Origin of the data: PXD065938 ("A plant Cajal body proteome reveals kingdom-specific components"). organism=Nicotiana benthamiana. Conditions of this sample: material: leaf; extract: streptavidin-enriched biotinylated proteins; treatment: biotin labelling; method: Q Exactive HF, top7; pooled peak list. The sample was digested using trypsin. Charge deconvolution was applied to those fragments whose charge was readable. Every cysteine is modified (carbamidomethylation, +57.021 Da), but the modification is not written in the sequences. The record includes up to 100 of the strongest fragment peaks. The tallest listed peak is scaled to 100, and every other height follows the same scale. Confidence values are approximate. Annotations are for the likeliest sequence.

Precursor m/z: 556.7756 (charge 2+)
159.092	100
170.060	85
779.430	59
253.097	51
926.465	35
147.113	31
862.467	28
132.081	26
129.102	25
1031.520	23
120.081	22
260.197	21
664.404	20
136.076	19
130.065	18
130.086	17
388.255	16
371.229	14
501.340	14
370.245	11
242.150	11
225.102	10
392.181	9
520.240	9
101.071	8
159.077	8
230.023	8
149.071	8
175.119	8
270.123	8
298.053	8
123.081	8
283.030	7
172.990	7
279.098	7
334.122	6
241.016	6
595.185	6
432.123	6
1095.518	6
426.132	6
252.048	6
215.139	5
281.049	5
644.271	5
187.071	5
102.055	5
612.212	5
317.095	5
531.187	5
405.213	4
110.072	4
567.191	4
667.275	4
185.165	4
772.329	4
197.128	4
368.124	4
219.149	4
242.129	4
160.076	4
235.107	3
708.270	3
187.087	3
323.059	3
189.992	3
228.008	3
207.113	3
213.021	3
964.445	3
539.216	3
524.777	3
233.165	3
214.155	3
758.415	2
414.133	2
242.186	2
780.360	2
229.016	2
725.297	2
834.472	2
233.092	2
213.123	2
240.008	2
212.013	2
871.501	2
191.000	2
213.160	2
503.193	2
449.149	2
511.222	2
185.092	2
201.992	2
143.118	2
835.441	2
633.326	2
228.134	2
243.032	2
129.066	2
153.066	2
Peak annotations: Q immonium (101.071), y1-H2O (129.102), y1-NH3 (130.086), Y immonium (136.076), y1 (147.113), W immonium (159.092), y2-H2O (242.186), y2 (260.197), b2-CH4SO (270.123), b2 (334.122), y3-H2O (370.245), y3-NH3 (371.229), y3 (388.255), internal DYI (392.181), internal YIQ (405.213), internal M(+15.99)DY (426.132), b3 (449.149), y4 (501.340), internal DYIQ (520.240), parent-CH4SO 2+ (524.777), internal M(+15.99)DYI (539.216), b4 (612.212), y5 (664.404), b5 (725.297), y6 (779.430), y7-CH4SO (862.467), y7 (926.465)
First choice: WM(+15.99)DYIQIK (0.99)
Elemental formula: C52H77N11O14S | Calculated monoisotopic mass: 1111.5372 Da | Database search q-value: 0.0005 | Measured neutral mass: 1111.537 Da | Residues whose order the peaks leave open: none